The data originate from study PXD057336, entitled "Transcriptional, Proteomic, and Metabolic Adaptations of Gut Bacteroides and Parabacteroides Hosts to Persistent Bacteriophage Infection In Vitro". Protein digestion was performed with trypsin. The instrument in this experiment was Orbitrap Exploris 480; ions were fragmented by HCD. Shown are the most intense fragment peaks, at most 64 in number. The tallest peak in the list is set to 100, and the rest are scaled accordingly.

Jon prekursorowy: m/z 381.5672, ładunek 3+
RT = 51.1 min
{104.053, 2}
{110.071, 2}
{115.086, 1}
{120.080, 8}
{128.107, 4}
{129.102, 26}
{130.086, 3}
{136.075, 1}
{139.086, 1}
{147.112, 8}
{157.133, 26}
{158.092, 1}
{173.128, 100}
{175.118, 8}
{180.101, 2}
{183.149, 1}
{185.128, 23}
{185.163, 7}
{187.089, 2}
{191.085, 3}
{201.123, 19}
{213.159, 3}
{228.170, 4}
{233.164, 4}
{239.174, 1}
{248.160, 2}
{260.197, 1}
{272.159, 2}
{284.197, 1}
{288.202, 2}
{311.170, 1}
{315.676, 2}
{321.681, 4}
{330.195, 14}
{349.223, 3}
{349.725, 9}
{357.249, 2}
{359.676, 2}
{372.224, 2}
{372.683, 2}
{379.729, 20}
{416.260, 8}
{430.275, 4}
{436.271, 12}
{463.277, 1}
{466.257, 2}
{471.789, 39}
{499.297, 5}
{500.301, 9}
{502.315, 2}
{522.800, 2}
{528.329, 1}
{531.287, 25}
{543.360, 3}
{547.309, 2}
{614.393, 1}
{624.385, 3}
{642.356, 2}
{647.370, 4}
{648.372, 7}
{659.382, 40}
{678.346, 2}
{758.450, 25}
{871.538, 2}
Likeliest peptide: SLALVKDQLR, confident
Error: -1.9 ppm; Share of listed intensity explained: 73%; Bond coverage: 9 of 9; Protein: Peptidylprolyl isomerase (DWX27_04350, A0AAQ0LQM7); Location: 569-578
Ions assigned: 175.118: y1, 288.202: y2, 416.260: y3, 531.287: y4, 659.382: y5, 330.195: y5^2+, 758.450: y6, 379.729: y6^2+, 871.538: y7, 436.271: y7^2+, 471.789: y8^2+, 528.329: y9^2+, 201.123: b2, 272.159: b3, 158.092: y1-NH3, 642.356: y5-NH3, 321.681: y5-NH3^2+, 463.277: y8-NH3^2+, 173.128: a2, 157.133: int(LA-CO), 185.128: int(LA), 185.163: int(LV-CO), 213.159: int(LV), 228.170: int(VK), 284.197: int(ALV)